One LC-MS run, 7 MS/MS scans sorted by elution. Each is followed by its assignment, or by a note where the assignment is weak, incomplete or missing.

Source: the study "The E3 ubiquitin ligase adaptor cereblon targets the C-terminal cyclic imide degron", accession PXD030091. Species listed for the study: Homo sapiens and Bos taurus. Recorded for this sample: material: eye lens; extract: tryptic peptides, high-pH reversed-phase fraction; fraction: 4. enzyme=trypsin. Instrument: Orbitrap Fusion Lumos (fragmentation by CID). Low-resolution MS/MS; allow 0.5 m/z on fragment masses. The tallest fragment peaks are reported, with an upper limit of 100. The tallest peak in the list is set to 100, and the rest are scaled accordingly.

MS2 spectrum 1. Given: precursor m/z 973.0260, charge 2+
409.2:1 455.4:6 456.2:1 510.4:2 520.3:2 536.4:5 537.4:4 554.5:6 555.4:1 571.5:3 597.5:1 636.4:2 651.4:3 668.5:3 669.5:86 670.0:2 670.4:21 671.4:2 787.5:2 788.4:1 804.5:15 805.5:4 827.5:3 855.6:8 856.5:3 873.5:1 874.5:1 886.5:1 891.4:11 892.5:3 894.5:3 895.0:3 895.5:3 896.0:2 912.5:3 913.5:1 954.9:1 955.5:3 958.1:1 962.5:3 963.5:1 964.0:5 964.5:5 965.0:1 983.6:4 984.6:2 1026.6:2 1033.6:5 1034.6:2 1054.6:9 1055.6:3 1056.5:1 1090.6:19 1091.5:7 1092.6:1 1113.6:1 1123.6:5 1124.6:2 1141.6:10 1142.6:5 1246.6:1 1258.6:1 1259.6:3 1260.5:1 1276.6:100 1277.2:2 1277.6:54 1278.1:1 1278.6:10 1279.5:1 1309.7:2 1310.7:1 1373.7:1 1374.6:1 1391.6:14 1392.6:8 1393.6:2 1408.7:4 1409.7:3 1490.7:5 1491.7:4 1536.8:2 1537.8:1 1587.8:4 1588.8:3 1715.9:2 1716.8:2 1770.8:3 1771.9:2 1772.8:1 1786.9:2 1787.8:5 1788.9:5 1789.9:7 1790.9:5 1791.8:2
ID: K[TMT6plex]PVDWGAASPAVQSFR (prob. 98%)
Error: -2.4 ppm; Explained intensity: 70%; Bond coverage: 13 of 15; Organism: Bos taurus; Neutral mass: 1944.037 Da; Residues the ladder does not order: P10-A11, S14-F15
What each peak is:
409.2  y3+
455.4  b2+
456.2  b2+ isotope
536.4  b3-H2O+
554.5  b3+
555.4  b3+ isotope
651.4  b4-H2O+
669.5  b4+
787.5  y7-NH3+
788.4  y7-NH3+ isotope
804.5  y7+
805.5  y7+ isotope
827.5  a5+
855.6  b5+
856.5  b5+ isotope
891.4  y8+
892.5  y8+ isotope
894.5  b6-H2O+
895.5  b6-NH3+
912.5  b6+
913.5  b6+ isotope
955.5  a7+
962.5  y9+
963.5  y9+ isotope
964.0  parent-H2O++
983.6  b7+
984.6  b7+ isotope
1033.6  y10+
1034.6  y10+ isotope
1054.6  b8+
1055.6  b8+ isotope
1090.6  y11+
1091.5  y11+ isotope
1123.6  b9-H2O+
1141.6  b9+
1142.6  b9+ isotope
1259.6  y12-NH3+
1260.5  y12-NH3+ isotope
1276.6  y12+
1309.7  b11+
1310.7  b11+ isotope
1391.6  y13+
1392.6  y13+ isotope
1408.7  b12+
1409.7  b12+ isotope
1490.7  y14+
1491.7  y14+ isotope
1536.8  b13+
1537.8  b13+ isotope
1587.8  y15+
1588.8  y15+ isotope
1770.8  b15+
1771.9  b15+ isotope

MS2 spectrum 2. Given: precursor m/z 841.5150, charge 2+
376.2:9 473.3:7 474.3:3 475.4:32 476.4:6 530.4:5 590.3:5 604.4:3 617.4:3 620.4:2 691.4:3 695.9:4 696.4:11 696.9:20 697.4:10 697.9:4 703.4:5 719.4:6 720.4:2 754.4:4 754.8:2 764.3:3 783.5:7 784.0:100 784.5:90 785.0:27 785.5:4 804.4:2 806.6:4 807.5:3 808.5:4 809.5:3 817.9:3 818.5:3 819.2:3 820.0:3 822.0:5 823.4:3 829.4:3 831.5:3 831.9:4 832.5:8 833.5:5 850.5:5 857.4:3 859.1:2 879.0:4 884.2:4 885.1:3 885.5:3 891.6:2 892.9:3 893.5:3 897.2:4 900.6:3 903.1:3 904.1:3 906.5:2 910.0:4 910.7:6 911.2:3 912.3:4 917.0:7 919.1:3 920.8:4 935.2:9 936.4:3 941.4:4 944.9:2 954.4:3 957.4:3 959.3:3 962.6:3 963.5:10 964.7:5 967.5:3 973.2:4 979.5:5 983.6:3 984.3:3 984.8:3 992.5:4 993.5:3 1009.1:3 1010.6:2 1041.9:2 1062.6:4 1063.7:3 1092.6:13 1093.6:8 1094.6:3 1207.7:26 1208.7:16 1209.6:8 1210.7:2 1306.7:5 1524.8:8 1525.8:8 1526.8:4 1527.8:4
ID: DK[TMT6plex]FVIFLDVK[TMT6plex] (prob. 99%)
Error: -3.9 ppm; Explained intensity: 40%; Bond coverage: 9 of 9; Neutral mass: 1681.015 Da; Residues the ladder does not order: none
What each peak is:
376.2  y1+
473.3  b2+
474.3  b2+ isotope
475.4  y2+
476.4  y2+ isotope
590.3  y3+
620.4  b3+
691.4  a4+
703.4  y4+
719.4  b4+
720.4  b4+ isotope
784.0  y9++
850.5  y5+
962.6  b6-NH3+
963.5  y6+
964.7  y6+ isotope
979.5  b6+
1062.6  y7+
1063.7  y7+ isotope
1092.6  b7+
1093.6  b7+ isotope
1207.7  b8+
1208.7  b8+ isotope
1306.7  b9+

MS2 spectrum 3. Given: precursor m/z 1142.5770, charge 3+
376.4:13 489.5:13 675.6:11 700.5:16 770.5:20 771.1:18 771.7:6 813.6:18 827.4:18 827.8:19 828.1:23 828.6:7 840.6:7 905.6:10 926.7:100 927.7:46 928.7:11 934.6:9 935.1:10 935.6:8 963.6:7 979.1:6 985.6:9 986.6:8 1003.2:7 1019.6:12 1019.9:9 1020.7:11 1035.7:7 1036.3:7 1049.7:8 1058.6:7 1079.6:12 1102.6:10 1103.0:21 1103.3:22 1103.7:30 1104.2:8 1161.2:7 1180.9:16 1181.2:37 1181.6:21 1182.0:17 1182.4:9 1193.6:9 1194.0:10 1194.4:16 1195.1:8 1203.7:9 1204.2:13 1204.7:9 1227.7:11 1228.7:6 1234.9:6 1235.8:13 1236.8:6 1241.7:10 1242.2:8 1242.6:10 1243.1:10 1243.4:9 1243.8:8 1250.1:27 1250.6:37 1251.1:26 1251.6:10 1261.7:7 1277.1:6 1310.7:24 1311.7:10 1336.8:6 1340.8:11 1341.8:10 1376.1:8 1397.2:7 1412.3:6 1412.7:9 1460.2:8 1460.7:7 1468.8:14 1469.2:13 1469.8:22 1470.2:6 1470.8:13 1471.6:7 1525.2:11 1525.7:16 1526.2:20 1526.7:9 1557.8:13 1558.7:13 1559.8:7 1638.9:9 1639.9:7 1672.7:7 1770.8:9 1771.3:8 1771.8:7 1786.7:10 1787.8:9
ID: [TMT6plex]-HFADLLPGFLQAVN[Deamidated]DSC[Carbamidomethyl]YQNDDSVLK[TMT6plex] (prob. 50%) / [TMT6plex]-HFADLLPGFLQ[Deamidated]AVNDSC[Carbamidomethyl]YQNDDSVLK[TMT6plex] (prob. 30%) / [TMT6plex]-HFADLLPGFLQAVNDSC[Carbamidomethyl]YQ[Deamidated]NDDSVLK[TMT6plex] (prob. 5%)
Neutral mass: 3424.709 Da
What each peak is (best match):
376.4  y1+
489.5  y2+
675.6  y4+
700.5  b4+
770.5  b12++
813.6  b5+
905.6  y6+
926.7  b6+
927.7  b6+ isotope
935.1  b15++ or y14-H2O++
1019.6  y7+
1049.7  b17-H2O++
1058.6  b17++
1204.2  b19++
1227.7  b9+
1228.7  b9+ isotope
1250.6  y20++
1310.7  y9+
1311.7  y9+ isotope
1340.8  b10+
1341.8  b10+ isotope
1376.1  b22++
1412.3  y23-H2O++
1460.2  b24-H2O++
1468.8  b11+
1469.2  b24++
1526.2  b25++
1557.8  y11+
1558.7  y11+ isotope
1638.9  b13+
1639.9  b13+ isotope
1672.7  y12+

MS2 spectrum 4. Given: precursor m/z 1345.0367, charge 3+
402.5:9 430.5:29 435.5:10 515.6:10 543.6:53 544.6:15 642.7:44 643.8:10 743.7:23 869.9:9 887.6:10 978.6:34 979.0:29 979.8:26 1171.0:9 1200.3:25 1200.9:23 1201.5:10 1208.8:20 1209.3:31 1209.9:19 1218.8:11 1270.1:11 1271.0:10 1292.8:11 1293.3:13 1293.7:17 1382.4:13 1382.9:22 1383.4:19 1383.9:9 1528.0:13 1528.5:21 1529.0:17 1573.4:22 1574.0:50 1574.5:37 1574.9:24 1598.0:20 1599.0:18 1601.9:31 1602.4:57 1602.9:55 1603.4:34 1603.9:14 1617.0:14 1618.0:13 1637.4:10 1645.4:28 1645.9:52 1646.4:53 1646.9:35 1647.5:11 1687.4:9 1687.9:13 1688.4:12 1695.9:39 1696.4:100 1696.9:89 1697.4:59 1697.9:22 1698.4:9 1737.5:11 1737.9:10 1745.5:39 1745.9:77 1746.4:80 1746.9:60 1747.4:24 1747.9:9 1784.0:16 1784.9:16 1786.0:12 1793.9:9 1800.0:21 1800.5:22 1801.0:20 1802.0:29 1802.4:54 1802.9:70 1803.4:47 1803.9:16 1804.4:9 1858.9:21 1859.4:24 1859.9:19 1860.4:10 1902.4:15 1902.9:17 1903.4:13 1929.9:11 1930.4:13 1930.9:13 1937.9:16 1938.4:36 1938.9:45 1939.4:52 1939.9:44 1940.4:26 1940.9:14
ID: [TMT6plex]-SIIVTSGPWVAFEQ[Deamidated]SNFRGEMFVLEK[TMT6plex]GEYPR (prob. 30%) / [TMT6plex]-SIIVTSGPWVAFEQSN[Deamidated]FRGEMFVLEK[TMT6plex]GEYPR (prob. 25%) / [TMT6plex]-SIIVTSGPWVAFEQSNFRGEMFVLEK[TMT6plex]GEYPR with an M+1 precursor (prob. 25%)
Organism: Bos taurus; Neutral mass: 4032.088 Da
What each peak is (best match):
430.5  b2+
543.6  b3+
544.6  b3+ isotope
642.7  b4+
643.8  b4+ isotope
743.7  b5+
887.6  b7+
978.6  y6+
1200.3  y18-H2O++ or b28+++
1209.3  y18++
1218.8  b20++
1382.9  y21++
1528.5  b25++
1574.0  y24++
1598.0  y11+
1599.0  y11+ isotope
1602.4  y25++
1617.0  b13+
1618.0  b13+ isotope
1645.9  y26++
1696.4  y27++
1745.9  b14+ or y28++
1784.0  y13+
1784.9  y13+ isotope
1800.0  b28++
1802.9  y29++
1859.4  y30++
1930.4  b30++

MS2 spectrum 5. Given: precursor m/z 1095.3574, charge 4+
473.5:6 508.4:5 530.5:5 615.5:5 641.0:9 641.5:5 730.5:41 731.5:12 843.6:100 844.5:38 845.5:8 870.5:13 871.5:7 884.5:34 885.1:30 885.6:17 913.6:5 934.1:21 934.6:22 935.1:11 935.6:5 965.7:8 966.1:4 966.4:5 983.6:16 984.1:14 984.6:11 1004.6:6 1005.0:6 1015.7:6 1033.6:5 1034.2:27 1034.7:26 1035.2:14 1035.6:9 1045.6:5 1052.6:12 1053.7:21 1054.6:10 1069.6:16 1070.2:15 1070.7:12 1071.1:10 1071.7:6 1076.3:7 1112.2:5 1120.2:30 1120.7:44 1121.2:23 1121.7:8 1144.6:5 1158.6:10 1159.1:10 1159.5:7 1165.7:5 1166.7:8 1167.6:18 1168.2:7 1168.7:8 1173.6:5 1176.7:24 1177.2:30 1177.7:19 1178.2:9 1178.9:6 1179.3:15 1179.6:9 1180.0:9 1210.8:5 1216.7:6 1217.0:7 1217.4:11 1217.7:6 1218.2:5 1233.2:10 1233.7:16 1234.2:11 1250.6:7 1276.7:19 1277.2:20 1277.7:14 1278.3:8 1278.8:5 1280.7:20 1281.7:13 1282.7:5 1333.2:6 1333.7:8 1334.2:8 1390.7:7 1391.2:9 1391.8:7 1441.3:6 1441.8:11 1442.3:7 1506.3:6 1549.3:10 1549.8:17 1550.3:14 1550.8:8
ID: [TMT6plex]-VGSAADIPINISETDLSLLTATVVPPSGREEPC[Carbamidomethyl]LLK[TMT6plex]R with an M+1 precursor (prob. 85%)
Explained intensity: 43%; Bond coverage: 20 of 36; Neutral mass: 4377.400 Da (M+1 peak); Residues the ladder does not order: V1-S3, P8-I9, S12-E13, T20-A21, P25-E30, P32-R37
What each peak is:
473.5  b3+
508.4  y6++
615.5  b5+
730.5  b6+
731.5  b6+ isotope
843.6  b7+
844.5  b7+ isotope
884.5  y13++
934.1  y14++
983.6  y15++
1015.7  y6+
1034.2  y16++
1053.7  b9+
1054.6  b9+ isotope
1070.2  b19++
1120.2  y18++
1144.6  y7+
1167.6  b10+
1176.7  y19++
1179.3  y30+++
1233.2  y20++
1277.2  y21++
1280.7  b11+
1281.7  b11+ isotope
1333.7  y22++
1391.2  y23++
1441.8  y24++
1549.8  y26++

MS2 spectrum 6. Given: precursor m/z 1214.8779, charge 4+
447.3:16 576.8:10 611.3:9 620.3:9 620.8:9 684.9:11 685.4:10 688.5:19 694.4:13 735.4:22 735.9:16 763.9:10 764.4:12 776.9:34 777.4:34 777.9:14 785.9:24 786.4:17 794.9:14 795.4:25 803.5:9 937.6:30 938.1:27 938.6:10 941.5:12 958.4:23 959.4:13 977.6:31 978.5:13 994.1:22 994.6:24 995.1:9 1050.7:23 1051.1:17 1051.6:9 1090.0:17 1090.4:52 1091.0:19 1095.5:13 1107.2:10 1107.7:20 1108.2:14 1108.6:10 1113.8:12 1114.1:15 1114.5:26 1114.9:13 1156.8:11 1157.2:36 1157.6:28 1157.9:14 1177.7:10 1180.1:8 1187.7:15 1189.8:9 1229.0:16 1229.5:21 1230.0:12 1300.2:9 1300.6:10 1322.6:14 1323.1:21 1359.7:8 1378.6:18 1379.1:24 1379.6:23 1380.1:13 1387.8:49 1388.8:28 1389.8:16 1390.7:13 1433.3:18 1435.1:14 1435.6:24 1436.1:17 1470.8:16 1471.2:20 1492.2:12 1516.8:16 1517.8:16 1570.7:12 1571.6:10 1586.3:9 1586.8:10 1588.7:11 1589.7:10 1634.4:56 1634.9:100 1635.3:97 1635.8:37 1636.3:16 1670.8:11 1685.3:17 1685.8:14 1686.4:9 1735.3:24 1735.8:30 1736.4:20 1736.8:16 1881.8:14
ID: [TMT6plex]-YWTYHGSFTTPPC[Carbamidomethyl]EEC[Carbamidomethyl]IVWLLLK[TMT6plex]EPITVSSDQIAK[TMT6plex] (prob. 99%)
Error: -8.0 ppm; Explained intensity: 29%; Bond coverage: 14 of 34; Organism: Bos taurus; Neutral mass: 4855.482 Da; Residues the ladder does not order: Y1-P11, P12-I17, P25-I26, T27-V28, Q32-I33, A34-K35
What each peak is:
447.3  y2+
688.5  y4+
785.9  b11++
803.5  y5+
937.6  y13++
977.6  y7+
978.5  y7+ isotope
1157.2  b24+++
1177.7  y9+
1180.1  b17++
1229.5  b18++
1322.6  b19++
1379.1  b20++
1387.8  y11+
1388.8  y11+ isotope
1435.6  b21++
1492.2  b22++
1516.8  y12+
1517.8  y12+ isotope
1570.7  b11+
1571.6  b11+ isotope
1634.9  y24-H2O++
1670.8  b23++
1735.3  b24++

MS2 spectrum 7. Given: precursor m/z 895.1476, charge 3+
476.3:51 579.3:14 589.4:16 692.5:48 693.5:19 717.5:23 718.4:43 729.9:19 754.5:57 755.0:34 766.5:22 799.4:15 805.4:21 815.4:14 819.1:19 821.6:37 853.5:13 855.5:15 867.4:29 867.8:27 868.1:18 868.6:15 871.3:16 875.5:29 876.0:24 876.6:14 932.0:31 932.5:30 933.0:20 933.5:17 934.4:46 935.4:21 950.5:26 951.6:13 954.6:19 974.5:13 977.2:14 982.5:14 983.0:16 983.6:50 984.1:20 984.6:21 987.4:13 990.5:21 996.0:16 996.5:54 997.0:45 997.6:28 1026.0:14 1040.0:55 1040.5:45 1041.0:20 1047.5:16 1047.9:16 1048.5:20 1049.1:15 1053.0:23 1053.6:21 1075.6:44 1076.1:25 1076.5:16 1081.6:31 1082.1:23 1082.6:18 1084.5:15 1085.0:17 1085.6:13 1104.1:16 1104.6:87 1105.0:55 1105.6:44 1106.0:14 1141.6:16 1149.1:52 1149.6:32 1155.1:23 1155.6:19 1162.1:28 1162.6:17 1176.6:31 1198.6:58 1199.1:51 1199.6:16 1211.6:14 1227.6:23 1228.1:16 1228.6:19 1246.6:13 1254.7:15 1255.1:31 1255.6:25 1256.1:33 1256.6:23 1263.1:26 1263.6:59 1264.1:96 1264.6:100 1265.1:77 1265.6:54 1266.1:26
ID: [TMT6plex]-MDLESQ[Deamidated]IESLK[TMT6plex]EELGFLSR (prob. 98%)
Error: +0.7 ppm; Explained intensity: 34%; Bond coverage: 17 of 18; Organism: Bos taurus; Neutral mass: 2682.421 Da; Residues the ladder does not order: L10-K11
What each peak is:
476.3  b2+
579.3  y5+
589.4  b3+
692.5  y6+
693.5  y6+ isotope
718.4  b4+
754.5  y11++
805.4  b5+
819.1  y12++
821.6  y7+
867.8  b11++
875.5  y13++
932.0  b12++
934.4  b6+
935.4  b6+ isotope
950.5  y8+
951.6  y8+ isotope
983.6  y15++
996.5  b13++
1047.5  b7+
1053.0  b14++
1081.6  b15++
1104.6  y17++
1155.1  b16++
1162.1  y18++
1176.6  b8+
1211.6  b17++
1255.1  b18++
1263.6  b9+